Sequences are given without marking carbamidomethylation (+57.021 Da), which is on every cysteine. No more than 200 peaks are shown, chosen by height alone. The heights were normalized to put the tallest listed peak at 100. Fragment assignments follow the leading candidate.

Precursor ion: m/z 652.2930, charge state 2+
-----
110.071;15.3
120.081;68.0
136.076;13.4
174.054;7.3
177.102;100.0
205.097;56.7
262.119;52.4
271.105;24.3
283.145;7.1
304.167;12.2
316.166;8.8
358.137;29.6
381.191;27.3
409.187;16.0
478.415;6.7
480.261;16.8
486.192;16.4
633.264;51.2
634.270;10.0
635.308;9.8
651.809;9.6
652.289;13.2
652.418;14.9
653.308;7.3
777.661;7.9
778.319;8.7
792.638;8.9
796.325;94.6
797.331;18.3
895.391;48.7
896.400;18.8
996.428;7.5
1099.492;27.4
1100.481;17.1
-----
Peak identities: 271.105 y2 +HD | 358.137 y3 +S | 486.192 y4 +Q | 633.264 y5 +F | 796.325 y6 +Y | 895.391 y7 +V | 1099.492 y9 +GF | 205.097 b2 +GF | 262.119 b3 +G | 409.187 b4 +F | 778.319 y6-H2O | 177.102 a2 | 381.191 a4 | 652.289 prec++ | 304.167 int. GFV | 110.071 H immonium | 120.081 F immonium | 136.076 Y immonium | 634.270 y5 isotope | 797.331 y6 isotope | 896.400 y7 isotope
Candidates, best first:
#1 GFGFVYFQSHD (very high, 99%)
Modifications: none; Precursor error: +3.5 ppm; Explained intensity: 85%; Backbone bonds with an ion: 8 of 10; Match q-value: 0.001; Protein match: Heterogeneous nuclear ribonucleoprotein A0 (Hnrnpa0, Q9CX86); Species: Mus musculus

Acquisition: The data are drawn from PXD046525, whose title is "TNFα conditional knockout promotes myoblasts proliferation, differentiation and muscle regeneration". In terms of species, the sample is from Mus musculus. Sample conditions: material: primary myoblasts; genotype: floxed control (Tnf flox); time: 2 days differentiation; extract: nuclear protein fraction. The sample was digested using trypsin. Spectra were acquired by HCD fragmentation; the instrument was Orbitrap Exploris 480.